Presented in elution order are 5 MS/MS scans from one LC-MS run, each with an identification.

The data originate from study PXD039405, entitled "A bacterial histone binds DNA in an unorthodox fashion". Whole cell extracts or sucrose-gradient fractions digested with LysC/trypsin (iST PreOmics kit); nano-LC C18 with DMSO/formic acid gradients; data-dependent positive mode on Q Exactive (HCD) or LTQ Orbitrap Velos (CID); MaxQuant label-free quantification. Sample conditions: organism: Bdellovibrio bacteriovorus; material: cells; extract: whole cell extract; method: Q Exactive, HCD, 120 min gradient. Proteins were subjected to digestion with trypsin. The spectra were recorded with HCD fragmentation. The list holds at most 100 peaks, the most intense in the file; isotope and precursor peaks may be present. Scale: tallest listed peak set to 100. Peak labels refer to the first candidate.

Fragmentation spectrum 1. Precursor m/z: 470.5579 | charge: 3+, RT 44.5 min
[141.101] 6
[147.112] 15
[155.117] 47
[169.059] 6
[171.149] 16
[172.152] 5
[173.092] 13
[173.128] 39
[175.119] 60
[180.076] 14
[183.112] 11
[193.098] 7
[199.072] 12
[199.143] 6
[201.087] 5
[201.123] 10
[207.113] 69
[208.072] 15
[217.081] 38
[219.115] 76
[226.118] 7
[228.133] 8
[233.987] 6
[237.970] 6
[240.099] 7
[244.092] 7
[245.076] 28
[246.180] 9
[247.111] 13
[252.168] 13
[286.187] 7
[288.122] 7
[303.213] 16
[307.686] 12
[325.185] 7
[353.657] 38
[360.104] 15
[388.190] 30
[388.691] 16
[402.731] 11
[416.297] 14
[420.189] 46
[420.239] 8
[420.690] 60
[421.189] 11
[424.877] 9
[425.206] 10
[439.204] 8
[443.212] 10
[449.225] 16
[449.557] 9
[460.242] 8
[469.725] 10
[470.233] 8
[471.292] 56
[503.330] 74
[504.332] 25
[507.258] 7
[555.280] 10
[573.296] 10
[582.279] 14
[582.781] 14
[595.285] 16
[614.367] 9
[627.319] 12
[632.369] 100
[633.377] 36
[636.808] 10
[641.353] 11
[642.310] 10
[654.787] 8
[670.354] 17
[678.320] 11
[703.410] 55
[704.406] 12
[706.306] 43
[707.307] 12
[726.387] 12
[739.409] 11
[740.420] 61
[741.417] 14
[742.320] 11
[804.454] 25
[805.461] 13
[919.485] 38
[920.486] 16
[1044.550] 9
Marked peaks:
- y1+, 175.119
- b2-CH4SO+, 183.112
- a2+, 219.115
- b2+, 247.111
- y4++, 252.168
- y2-NH3+, 286.187
- y2+, 303.213
- y5-H2O++, 307.686
- int DED, 360.104
- y7++, 402.731
- y3+, 416.297
- precursor-CH4SO+++, 449.225
- precursor-CH4SO+++ isotope, 449.557
- y8++, 460.242
- y4+, 503.330
- y4+ isotope, 504.332
- y10++, 582.279
- y10++ isotope, 582.781
- y5-H2O+, 614.367
- y5+, 632.369
- y5+ isotope, 633.377
- y6+, 703.410
- y7+, 804.454
- y7+ isotope, 805.461
- y8+, 919.485
- y8+ isotope, 920.486
Rank 1: M(+15.99)VDEDTAESIKR
Assignment confidence: 99%
Calculated mass: 1408.6504 Da
Bond coverage: 9 of 11
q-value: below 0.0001
Residues whose order the peaks leave open: M1-V2, D3-E4

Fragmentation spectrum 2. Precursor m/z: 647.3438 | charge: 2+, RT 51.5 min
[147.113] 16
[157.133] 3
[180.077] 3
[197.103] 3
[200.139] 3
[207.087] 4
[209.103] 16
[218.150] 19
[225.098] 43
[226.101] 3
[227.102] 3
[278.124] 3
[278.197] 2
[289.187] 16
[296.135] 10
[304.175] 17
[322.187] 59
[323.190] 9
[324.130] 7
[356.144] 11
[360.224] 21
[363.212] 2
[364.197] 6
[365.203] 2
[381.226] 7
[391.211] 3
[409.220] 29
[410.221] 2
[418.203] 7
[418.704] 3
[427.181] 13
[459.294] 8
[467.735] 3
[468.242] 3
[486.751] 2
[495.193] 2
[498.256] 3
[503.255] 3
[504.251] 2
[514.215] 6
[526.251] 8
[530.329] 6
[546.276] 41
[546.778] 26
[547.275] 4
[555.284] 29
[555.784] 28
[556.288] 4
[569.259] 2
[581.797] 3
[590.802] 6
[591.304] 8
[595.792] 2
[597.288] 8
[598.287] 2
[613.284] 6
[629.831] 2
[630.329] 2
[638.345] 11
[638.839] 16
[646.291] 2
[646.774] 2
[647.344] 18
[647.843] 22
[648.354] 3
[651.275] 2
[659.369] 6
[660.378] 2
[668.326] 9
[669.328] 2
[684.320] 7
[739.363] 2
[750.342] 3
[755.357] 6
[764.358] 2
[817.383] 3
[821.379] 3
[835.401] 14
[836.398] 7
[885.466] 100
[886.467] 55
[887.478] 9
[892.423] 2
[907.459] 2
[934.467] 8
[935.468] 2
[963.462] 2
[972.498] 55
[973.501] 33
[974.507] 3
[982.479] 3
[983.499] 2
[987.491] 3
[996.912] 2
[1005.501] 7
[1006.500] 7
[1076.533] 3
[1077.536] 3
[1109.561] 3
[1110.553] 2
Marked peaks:
- y1+, 147.113
- a2+, 157.133
- int HS-CO, 197.103
- y2-H2O+, 200.139
- int HS-H2O, 207.087
- int AH, 209.103
- y2+, 218.150
- int HS, 225.098
- int HS isotope, 226.101
- int PE, 227.102
- int AHS-H2O, 278.124
- y3+, 289.187
- int AHS, 296.135
- b3-H2O+, 304.175
- b3+, 322.187
- b3+ isotope, 323.190
- int PEE, 356.144
- y4+, 360.224
- a4+, 381.226
- b4-H2O+, 391.211
- b4+, 409.220
- b4+ isotope, 410.221
- b8++, 418.203
- b8++ isotope, 418.704
- int PEEA, 427.181
- y5+, 459.294
- b9++, 467.735
- y10++, 486.751
- b10++, 503.255
- int PEEAV, 526.251
- y6+, 530.329
- y11-H2O++, 546.276
- y11-H2O++ isotope, 546.778
- y11-H2O++ 2nd isotope, 547.275
- y11++, 555.284
- y11++ isotope, 555.784
- y11++ 2nd isotope, 556.288
- y12-H2O++, 581.797
- y12++, 590.802
- y12++ isotope, 591.304
- int PEEAVA, 597.288
- int PEEAVA isotope, 598.287
- precursor-H2O++, 638.345
- precursor-NH3++, 638.839
- precursor++, 647.344
- precursor++ isotope, 647.843
- y7+, 659.369
- y7+ isotope, 660.378
- b7+, 764.358
- b8-H2O+, 817.383
- b8+, 835.401
- b8+ isotope, 836.398
- y9+, 885.466
- y9+ isotope, 886.467
- b9+, 934.467
- b9+ isotope, 935.468
- y10+, 972.498
- y10+ isotope, 973.501
- y10+ 2nd isotope, 974.507
- b10-H2O+, 987.491
- b10+, 1005.501
- b10+ isotope, 1006.500
- b11+, 1076.533
- b11+ isotope, 1077.536
- y11+, 1109.561
Rank 1: LAHSPEEAVAAAK
Assignment confidence: 99%
Calculated mass: 1292.6725 Da
Bond coverage: 11 of 12
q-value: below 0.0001
Residues whose order the peaks leave open: P5-E6

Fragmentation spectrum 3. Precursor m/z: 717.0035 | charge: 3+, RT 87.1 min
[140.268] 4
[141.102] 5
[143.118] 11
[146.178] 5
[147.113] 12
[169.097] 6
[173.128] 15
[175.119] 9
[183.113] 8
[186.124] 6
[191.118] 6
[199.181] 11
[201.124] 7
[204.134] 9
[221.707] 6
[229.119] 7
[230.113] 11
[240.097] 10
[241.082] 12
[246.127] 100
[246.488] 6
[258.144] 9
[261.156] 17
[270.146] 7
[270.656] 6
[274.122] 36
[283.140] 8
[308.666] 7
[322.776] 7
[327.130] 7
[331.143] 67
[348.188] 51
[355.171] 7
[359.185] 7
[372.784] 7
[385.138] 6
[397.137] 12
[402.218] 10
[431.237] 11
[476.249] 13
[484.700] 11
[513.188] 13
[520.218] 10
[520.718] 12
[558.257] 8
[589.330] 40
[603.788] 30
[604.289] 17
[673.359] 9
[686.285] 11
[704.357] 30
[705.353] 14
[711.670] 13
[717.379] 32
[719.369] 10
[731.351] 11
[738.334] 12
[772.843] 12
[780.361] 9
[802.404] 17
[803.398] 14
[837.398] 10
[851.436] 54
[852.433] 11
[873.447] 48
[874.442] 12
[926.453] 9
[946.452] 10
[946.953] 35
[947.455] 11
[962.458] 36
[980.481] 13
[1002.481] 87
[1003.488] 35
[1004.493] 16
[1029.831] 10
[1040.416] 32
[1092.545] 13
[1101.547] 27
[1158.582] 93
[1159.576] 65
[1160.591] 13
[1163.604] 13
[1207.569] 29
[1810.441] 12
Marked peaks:
- y1+, 147.113
- y2-H2O+, 186.124
- y2+, 204.134
- a2+, 230.113
- b2-H2O+, 240.097
- b2-NH3+, 241.082
- int SLG, 258.144
- y3+, 261.156
- b3-H2O+, 327.130
- y4+, 348.188
- y5+, 476.249
- b9-H2O++, 484.700
- b10-H2O++, 520.218
- b10-H2O++ isotope, 520.718
- y6+, 589.330
- y7+, 704.357
- y18++, 946.452
- y9-NH3+, 962.458
- b10-NH3+, 1040.416
- y11+, 1163.604
Rank 1: QESSLGSHC(+57.02)ALQFDLQSGGK
Assignment confidence: 99%
Calculated mass: 2147.9906 Da
Bond coverage: 9 of 19
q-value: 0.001
Residues whose order the peaks leave open: Q1-E2, S3-C9, A10-F13

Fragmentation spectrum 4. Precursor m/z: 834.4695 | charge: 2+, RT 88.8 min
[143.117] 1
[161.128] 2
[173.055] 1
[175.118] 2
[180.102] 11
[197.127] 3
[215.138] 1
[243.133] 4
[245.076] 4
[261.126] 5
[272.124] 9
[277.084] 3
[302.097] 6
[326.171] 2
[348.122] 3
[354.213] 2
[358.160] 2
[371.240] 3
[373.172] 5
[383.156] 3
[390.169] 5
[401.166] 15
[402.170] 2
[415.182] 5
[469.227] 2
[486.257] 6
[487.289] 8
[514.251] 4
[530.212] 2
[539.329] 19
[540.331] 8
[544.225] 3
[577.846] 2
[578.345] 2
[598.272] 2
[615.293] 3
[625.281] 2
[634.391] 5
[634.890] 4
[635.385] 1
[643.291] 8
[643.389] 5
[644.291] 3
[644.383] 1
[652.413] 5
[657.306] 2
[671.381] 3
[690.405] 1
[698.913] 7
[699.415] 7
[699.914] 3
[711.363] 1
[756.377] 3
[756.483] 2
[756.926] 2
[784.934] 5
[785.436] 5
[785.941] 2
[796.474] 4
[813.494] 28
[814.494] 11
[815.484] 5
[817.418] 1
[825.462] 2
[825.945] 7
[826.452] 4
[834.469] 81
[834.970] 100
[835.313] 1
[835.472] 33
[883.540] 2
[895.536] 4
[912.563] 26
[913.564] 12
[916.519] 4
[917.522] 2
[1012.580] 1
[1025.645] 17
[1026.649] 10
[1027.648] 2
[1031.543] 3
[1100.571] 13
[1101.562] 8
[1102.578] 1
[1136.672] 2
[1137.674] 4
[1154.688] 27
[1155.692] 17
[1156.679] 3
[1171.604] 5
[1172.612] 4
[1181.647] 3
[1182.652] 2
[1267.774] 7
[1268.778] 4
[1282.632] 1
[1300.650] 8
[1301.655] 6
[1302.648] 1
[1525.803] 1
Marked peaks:
- int GD, 173.055
- int EI-CO, 215.138
- int EI, 243.133
- int DE, 245.076
- b3+, 272.124
- int GDE, 302.097
- int DEI, 358.160
- a4+, 373.172
- b4-H2O+, 383.156
- b4+, 401.166
- b4+ isotope, 402.170
- int GDEI, 415.182
- a5+, 486.257
- b5+, 514.251
- y10++, 577.846
- y10++ isotope, 578.345
- a6+, 615.293
- b6-H2O+, 625.281
- y11++, 634.391
- y11++ isotope, 634.890
- b6+, 643.291
- b6+ isotope, 644.291
- y12-NH3++, 690.405
- y12++, 698.913
- y12++ isotope, 699.415
- y12++ 2nd isotope, 699.914
- b7+, 756.377
- y14++, 784.934
- y14++ isotope, 785.436
- y14++ 2nd isotope, 785.941
- precursor-H2O++, 825.462
- precursor++, 834.469
- precursor++ isotope, 834.970
- precursor++ 2nd isotope, 835.472
- y8-NH3+, 895.536
- y8+, 912.563
- y8+ isotope, 913.564
- y9+, 1025.645
- y9+ isotope, 1026.649
- y9+ 2nd isotope, 1027.648
- y10-H2O+, 1136.672
- y10+, 1154.688
- y10+ isotope, 1155.692
- y11+, 1267.774
- y11+ isotope, 1268.778
Rank 1: VGDEIEIIGIRPTQK
Assignment confidence: 90%
Calculated mass: 1666.9254 Da
Bond coverage: 6 of 14
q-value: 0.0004
Residues whose order the peaks leave open: G2-D3, I8-K15

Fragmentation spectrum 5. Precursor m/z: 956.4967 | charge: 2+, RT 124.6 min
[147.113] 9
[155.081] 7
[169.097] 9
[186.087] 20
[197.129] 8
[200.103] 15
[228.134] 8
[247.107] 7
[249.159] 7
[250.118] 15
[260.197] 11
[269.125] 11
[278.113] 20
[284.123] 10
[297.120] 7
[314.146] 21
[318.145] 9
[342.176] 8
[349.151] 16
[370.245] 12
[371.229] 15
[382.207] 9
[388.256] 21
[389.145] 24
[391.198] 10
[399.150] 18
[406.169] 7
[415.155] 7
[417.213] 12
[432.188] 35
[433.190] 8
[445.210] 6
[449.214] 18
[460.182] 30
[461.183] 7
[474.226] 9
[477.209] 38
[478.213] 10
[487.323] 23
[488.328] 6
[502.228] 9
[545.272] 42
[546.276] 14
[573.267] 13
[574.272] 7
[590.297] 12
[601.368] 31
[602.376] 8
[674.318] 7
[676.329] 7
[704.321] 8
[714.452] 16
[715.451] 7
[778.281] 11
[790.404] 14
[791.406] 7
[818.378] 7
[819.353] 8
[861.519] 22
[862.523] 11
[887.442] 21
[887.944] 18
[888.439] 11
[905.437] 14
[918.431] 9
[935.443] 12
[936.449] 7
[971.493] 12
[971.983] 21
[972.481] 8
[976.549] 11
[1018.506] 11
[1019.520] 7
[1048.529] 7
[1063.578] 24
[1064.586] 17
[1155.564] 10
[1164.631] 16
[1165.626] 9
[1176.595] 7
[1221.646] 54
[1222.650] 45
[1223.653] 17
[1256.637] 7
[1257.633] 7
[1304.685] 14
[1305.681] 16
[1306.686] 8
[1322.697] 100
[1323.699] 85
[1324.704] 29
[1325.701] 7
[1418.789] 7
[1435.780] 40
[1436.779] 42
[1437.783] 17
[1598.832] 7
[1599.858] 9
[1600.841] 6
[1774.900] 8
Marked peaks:
- y1+, 147.113
- int AN, 186.087
- b3+, 200.103
- int LN, 228.134
- int NY-CO, 250.118
- y2+, 260.197
- int NY, 278.113
- b4-NH3+, 297.120
- b4+, 314.146
- int NVQ, 342.176
- int ANY, 349.151
- y3-H2O+, 370.245
- y3-NH3+, 371.229
- y3+, 388.256
- int NYI, 391.198
- a5+, 449.214
- b5-NH3+, 460.182
- b5-NH3+ isotope, 461.183
- b5+, 477.209
- b5+ isotope, 478.213
- y4+, 487.323
- y4+ isotope, 488.328
- b6-NH3+, 573.267
- b6-NH3+ isotope, 574.272
- b6+, 590.297
- y5+, 601.368
- y5+ isotope, 602.376
- b7-NH3+, 674.318
- y6+, 714.452
- y6+ isotope, 715.451
- y7+, 861.519
- y7+ isotope, 862.523
- b10-H2O+, 918.431
- y8+, 976.549
- y9+, 1063.578
- y9+ isotope, 1064.586
- y10+, 1164.631
- y10+ isotope, 1165.626
- y11+, 1221.646
- y11+ isotope, 1222.650
- y11+ 2nd isotope, 1223.653
- y12-H2O+, 1304.685
- y12-H2O+ isotope, 1305.681
- y12-H2O+ 2nd isotope, 1306.686
- y12+, 1322.697
- y12+ isotope, 1323.699
- y12+ 2nd isotope, 1324.704
- y12+ 3rd isotope, 1325.701
- y13+, 1435.780
- y13+ isotope, 1436.779
- y13+ 2nd isotope, 1437.783
- y14+, 1598.832
Rank 1: GAANYITGTSDFLNVQIK
Assignment confidence: 99%
Calculated mass: 1910.9738 Da
Bond coverage: 15 of 17
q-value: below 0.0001
Residues whose order the peaks leave open: G1-A3